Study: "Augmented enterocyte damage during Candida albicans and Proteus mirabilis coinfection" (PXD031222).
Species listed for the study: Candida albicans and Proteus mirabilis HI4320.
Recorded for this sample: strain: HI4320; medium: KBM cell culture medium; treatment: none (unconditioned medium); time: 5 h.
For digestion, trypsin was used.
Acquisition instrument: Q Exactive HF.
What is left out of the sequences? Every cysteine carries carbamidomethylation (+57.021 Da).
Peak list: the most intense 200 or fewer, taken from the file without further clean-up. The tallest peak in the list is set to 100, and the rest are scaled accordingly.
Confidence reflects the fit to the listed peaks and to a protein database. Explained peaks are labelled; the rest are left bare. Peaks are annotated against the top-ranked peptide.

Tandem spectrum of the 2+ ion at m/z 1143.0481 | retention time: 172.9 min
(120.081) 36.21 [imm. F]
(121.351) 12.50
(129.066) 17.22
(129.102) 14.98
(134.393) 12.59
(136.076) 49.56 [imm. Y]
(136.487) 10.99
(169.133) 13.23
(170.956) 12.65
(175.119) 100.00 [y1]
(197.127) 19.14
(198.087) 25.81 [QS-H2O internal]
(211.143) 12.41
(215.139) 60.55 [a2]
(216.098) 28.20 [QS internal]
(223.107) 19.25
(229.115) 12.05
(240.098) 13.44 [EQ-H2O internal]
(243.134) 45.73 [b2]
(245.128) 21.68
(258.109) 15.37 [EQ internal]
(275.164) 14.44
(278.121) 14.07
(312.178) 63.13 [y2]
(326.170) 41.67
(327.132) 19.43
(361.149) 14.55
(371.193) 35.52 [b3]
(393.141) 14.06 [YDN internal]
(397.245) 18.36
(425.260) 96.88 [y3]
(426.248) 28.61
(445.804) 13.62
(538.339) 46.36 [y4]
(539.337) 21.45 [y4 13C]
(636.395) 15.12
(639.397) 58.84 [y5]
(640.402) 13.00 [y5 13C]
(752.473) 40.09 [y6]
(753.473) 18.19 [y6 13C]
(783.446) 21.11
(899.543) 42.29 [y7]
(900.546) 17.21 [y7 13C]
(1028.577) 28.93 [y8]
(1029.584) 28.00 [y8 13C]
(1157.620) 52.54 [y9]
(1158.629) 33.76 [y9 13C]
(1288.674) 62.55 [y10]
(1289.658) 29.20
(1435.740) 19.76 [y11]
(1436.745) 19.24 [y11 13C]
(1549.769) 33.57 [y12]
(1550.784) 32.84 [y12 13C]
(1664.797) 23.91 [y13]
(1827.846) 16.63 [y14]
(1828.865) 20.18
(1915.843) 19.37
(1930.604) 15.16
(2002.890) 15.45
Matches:
#1 LEQSYDNFMEEFLTILHR: almost certain
Chemical formula: C103H153N25O32S | Calculated mass: 2284.0834 Da | Share of listed intensity explained: 71% | Source protein: Tol-Pal system protein TolQ (tolQ, B4ESS1) | Species: Proteus mirabilis | Neutral mass: 2284.082 Da | Order not fixed by the main ion series: L1-E2